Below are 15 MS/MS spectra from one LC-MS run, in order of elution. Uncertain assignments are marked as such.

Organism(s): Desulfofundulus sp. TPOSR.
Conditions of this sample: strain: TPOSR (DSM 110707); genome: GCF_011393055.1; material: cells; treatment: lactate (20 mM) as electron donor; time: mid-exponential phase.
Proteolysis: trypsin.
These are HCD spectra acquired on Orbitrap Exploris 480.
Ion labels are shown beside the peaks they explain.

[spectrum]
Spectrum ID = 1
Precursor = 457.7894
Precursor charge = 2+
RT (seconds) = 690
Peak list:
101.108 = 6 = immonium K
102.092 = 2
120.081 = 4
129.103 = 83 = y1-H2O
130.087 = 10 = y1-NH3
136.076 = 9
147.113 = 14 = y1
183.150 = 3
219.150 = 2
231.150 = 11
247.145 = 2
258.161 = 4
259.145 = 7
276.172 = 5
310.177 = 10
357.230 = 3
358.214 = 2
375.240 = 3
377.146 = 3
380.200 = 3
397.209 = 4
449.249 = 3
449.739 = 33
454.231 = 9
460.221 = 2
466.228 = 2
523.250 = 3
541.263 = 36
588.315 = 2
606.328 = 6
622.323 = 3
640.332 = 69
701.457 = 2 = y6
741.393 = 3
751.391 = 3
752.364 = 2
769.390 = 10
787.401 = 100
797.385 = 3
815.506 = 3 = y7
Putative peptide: VNDLVVKK [0.90]
Theoretical neutral mass: 913.5597 Da; Precursor mass error: +5.0 ppm; Share of listed intensity explained: 24%; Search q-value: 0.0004
Apparently also in the isolation window: KFVSGSYK (2+), giving 276.172 [b2]; 310.177 [y2]; 375.240 [b3]; 397.209 [y3]; 454.231 [y4]; 541.263 [y5]; 606.328 [b6]; 640.332 [y6]; 769.390 [b7]; 787.401 [y7]

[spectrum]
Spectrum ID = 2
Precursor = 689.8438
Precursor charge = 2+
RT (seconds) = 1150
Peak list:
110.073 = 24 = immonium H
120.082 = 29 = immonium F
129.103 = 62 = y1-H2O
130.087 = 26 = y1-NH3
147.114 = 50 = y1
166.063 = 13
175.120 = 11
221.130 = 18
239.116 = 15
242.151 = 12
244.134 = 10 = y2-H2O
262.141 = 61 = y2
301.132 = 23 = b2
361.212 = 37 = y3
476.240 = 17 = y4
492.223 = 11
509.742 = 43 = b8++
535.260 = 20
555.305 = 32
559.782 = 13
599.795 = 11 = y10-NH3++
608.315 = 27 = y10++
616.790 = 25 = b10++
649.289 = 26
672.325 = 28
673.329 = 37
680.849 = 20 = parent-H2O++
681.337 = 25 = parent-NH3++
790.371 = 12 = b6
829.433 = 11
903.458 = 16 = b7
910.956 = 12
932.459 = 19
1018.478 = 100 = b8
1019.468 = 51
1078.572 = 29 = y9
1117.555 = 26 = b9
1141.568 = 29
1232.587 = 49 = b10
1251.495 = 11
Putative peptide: YHGRFELDVDK [0.99]
Theoretical neutral mass: 1377.6677 Da; Precursor mass error: +3.9 ppm; Share of listed intensity explained: 66%; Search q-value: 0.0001; Protein match: NADH-quinone oxidoreductase subunit I (SAMN02745219_02984, A0A1M6KW33); Protein positions: 37-47

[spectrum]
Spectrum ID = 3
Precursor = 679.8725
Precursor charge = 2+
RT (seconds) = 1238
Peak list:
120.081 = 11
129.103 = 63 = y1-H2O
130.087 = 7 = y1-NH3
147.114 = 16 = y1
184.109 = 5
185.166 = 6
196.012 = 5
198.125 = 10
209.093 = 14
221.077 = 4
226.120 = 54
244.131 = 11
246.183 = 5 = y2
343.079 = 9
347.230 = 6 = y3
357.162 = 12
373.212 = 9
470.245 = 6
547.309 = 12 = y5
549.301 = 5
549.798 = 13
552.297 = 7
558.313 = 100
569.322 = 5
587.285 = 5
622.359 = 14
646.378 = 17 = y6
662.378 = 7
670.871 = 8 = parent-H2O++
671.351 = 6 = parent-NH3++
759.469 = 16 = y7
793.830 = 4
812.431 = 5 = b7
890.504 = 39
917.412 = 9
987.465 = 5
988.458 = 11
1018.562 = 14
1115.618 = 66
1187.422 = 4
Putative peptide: GK[Acetyl]PQM[Oxidation]IVAETVK [0.40]; or GK[Acetyl]P[Oxidation]QMIVAETVK [0.40]; or [Acetyl]-GKPQM[Oxidation]IVAETVK [0.05]; or another sequence or form [0.15]
Protein match: Transketolase (GFC01_14715, A0A6N7IVE3); Protein positions: 230-241

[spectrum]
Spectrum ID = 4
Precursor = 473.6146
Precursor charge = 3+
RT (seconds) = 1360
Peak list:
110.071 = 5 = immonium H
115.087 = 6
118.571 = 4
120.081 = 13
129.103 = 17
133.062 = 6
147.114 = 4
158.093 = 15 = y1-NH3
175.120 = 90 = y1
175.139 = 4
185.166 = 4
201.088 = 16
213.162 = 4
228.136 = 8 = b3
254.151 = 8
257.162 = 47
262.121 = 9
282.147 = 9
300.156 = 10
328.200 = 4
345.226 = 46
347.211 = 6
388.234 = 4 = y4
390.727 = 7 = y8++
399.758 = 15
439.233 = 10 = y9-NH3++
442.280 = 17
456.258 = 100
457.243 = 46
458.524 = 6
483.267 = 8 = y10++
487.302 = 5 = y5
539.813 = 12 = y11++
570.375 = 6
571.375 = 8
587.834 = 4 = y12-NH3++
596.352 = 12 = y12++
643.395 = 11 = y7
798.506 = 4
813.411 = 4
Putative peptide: GAVLLANHGVVGVGR [0.99]
Theoretical neutral mass: 1417.8154 Da; Precursor mass error: +4.6 ppm; Share of listed intensity explained: 31%; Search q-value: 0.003

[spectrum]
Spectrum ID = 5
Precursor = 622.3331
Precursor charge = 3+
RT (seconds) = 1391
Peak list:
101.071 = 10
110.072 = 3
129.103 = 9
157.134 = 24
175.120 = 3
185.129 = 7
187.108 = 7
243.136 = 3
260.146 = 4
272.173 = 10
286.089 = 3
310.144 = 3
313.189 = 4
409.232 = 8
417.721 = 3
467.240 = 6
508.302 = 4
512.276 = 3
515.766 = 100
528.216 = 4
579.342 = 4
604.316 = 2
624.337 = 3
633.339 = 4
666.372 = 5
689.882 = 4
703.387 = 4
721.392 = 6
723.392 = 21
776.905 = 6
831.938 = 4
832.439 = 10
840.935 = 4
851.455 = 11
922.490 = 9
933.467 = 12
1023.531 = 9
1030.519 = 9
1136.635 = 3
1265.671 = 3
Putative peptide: unidentified

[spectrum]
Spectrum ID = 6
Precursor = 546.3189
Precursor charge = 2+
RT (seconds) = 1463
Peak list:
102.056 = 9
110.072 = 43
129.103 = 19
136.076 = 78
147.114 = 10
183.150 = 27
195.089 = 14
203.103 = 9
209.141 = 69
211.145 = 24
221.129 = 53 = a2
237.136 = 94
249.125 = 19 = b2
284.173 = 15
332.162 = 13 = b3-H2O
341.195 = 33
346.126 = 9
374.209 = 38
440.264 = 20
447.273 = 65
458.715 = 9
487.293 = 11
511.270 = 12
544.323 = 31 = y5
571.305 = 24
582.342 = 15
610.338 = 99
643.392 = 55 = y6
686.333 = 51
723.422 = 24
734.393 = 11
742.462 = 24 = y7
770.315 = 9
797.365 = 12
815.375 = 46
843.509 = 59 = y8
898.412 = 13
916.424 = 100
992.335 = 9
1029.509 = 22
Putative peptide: TFTVVAQAVR [0.90]
Theoretical neutral mass: 1090.6135 Da; Precursor mass error: +8.9 ppm; Share of listed intensity explained: 20%; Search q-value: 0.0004; Protein match: Methyl-accepting chemotaxis protein (MCP) signalling domain-containing protein (SAMN02745219_00169, A0A1M6AJB6); Protein positions: 207-216
Apparently also in the isolation window: HVPIYITEDMVGHK (3+), giving 147.114 [y1]; 237.136 [b2]; 284.173 [y2]; 341.195 [y3]; 440.264 [y4]; 447.273 [b4]; 571.305 [y5]; 610.338 [b5]; 686.333 [y6]; 723.422 [b6]; 815.375 [y7]; 916.424 [y8]; 1029.509 [y9]

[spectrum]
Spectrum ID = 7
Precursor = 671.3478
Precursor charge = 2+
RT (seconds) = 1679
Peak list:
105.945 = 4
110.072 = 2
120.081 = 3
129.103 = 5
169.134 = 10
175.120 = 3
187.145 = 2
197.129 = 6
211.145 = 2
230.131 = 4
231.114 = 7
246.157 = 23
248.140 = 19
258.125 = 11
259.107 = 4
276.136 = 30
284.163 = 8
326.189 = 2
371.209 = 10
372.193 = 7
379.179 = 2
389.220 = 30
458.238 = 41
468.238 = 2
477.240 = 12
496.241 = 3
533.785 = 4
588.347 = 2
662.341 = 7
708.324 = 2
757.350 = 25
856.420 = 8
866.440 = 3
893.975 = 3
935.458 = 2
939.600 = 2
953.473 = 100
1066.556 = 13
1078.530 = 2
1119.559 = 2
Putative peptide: unidentified

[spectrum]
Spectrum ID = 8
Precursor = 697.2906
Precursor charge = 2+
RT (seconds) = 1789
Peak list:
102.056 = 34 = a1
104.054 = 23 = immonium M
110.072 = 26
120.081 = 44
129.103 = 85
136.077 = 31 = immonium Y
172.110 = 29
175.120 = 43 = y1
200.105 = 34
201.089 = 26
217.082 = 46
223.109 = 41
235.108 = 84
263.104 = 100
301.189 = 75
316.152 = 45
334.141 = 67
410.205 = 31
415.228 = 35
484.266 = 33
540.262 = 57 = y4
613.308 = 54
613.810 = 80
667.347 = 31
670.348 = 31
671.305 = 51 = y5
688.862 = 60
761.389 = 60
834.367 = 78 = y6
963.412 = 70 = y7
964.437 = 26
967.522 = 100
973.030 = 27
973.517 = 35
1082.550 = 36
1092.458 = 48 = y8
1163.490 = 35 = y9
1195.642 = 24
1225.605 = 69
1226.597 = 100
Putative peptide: ETAEEYMAMYR [0.90]
Theoretical neutral mass: 1392.5690 Da; Precursor mass error: -1.7 ppm; Share of listed intensity explained: 23%; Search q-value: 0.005; Protein match: DUF7744 domain-containing protein (SAMN02745219_00714, A0A1M6CPV5); Protein positions: 324-334
Apparently also in the isolation window: QALDPDNLLNPGK (2+), giving 200.105 [b2]; 301.189 [y3]; 967.522 [y9]; 1082.550 [y10]; 1195.642 [y11]

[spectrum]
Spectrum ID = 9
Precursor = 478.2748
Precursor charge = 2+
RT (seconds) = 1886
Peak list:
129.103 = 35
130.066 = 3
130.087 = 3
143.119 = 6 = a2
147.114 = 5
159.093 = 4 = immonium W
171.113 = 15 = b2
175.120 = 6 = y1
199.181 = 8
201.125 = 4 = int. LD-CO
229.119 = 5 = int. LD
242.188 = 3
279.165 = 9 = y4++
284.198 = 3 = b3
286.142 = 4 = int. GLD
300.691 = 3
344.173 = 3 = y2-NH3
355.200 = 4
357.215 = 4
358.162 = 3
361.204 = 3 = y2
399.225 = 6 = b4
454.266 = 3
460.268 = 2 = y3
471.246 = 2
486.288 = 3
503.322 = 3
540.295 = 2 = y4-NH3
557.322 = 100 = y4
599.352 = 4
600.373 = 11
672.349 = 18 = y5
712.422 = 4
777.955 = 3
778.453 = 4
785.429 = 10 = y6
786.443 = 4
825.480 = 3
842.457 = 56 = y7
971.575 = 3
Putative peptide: IGLDPVWR [0.99]
Theoretical neutral mass: 954.5287 Da; Precursor mass error: +6.6 ppm; Share of listed intensity explained: 69%; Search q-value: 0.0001; Protein match: DUF499 domain-containing protein (GFC01_12375, A0A6N7ISI3); Protein positions: 223-230
Apparently also in the isolation window: LLKDLELLKGWPEKVK (4+), giving 147.114 [y1]; 503.322 [y4]; 600.373 [y5]; 712.422 [b6]; 971.575 [y8]

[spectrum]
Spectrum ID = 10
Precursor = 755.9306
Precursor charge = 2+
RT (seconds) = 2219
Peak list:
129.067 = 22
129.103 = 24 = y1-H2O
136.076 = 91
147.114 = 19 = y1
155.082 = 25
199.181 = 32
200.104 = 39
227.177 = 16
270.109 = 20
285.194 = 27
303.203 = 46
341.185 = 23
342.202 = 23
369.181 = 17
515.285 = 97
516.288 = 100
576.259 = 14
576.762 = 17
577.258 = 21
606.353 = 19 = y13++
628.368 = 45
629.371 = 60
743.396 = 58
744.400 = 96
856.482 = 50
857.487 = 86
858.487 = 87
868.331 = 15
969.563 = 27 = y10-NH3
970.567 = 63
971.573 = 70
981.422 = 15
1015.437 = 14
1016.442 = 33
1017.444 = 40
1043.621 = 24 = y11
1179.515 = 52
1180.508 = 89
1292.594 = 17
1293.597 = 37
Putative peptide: ELGPAGGTLAVIGDLK [0.60]; or another sequence or form [0.40]

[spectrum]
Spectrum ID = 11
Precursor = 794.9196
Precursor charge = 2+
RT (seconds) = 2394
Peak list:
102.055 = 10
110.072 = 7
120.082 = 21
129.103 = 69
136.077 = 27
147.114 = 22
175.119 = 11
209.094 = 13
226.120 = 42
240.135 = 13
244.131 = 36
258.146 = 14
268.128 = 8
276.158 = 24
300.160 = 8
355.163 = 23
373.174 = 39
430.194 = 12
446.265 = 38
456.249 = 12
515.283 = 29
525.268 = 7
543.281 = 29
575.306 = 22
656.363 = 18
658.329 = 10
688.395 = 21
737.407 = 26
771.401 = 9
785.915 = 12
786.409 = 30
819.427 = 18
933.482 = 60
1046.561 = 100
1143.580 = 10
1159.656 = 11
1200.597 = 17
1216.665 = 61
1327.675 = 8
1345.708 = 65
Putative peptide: no reliable match

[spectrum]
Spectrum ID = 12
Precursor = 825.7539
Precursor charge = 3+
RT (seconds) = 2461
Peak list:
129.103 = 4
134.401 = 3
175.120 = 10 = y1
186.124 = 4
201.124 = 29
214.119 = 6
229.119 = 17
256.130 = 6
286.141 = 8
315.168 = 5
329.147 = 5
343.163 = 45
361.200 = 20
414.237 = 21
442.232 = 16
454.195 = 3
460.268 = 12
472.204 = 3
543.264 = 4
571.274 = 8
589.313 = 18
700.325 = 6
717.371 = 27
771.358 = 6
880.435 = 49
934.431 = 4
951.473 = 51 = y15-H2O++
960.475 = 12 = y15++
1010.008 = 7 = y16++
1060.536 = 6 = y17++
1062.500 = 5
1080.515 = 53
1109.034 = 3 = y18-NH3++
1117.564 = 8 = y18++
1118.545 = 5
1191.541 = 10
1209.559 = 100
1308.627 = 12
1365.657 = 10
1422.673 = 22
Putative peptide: AGINTVEELIQRNEEDMMKVR [0.90]
Theoretical neutral mass: 2474.2257 Da; Precursor mass error: +5.7 ppm; Share of listed intensity explained: 15%; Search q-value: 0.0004; Protein match: DNA-directed RNA polymerase subunit alpha (rpoA, A0A1M6GAI9); Protein positions: 269-289
Apparently also in the isolation window: DLGGVEEAYQEVWR (2+), giving 229.119 [b2]; 286.141 [b3]; 343.163 [b4]; 361.200 [y2]; 442.232 [b5]; 460.268 [y3]; 571.274 [b6]; 589.313 [y4]; 717.371 [y5]; 771.358 [b8]; 880.435 [y6]; 1080.515 [y8]; 1209.559 [y9]; 1308.627 [y10]; 1365.657 [y11]; 1422.673 [y12]

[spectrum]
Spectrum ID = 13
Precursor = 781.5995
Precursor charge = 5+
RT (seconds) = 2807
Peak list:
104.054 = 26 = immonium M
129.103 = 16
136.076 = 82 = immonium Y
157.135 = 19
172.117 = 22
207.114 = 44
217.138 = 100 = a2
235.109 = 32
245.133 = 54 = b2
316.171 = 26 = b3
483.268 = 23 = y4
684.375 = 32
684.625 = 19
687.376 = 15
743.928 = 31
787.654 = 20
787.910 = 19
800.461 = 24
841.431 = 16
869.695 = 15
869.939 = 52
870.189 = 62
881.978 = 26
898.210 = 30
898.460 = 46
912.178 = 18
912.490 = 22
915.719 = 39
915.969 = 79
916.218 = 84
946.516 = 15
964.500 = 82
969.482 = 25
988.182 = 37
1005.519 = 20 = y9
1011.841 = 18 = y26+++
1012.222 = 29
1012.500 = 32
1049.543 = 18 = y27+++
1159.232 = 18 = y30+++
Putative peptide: MLALDDVIQTTVKDEFVYHEMIAHVGLNTHPNPR [0.60]; or another sequence or form [0.40]

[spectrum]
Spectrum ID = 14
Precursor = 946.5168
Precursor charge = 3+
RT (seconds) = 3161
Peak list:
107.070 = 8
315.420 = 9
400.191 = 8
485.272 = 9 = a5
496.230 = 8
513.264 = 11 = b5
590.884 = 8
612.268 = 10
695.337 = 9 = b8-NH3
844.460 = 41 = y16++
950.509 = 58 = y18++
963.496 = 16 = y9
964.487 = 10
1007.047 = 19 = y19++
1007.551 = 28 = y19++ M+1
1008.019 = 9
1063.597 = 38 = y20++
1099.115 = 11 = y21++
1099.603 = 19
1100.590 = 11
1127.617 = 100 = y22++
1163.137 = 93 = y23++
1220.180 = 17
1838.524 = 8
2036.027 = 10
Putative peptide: VGENLAGALIPDGRADVLLGFELAEAAR [0.90]
Theoretical neutral mass: 2836.5083 Da; Precursor mass error: +7.1 ppm; Share of listed intensity explained: 76%; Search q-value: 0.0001; Protein match: Indolepyruvate ferredoxin oxidoreductase beta subunit (SAMN02745219_00226, A0A1M6API0); Protein positions: 54-81

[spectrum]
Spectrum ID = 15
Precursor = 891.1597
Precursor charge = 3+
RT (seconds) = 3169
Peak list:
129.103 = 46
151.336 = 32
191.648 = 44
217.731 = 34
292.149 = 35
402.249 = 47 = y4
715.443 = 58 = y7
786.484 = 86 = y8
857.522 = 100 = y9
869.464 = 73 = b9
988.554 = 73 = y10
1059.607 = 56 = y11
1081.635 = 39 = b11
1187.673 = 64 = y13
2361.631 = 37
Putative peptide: LVKEGEAAALVSAGSTGAAMAASLLGLGR [0.90]
Theoretical neutral mass: 2670.4375 Da; Precursor mass error: +7.4 ppm; Share of listed intensity explained: 72%; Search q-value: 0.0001; Protein match: Phosphate acyltransferase (plsX, A0A1M6ELE4); Protein positions: 86-114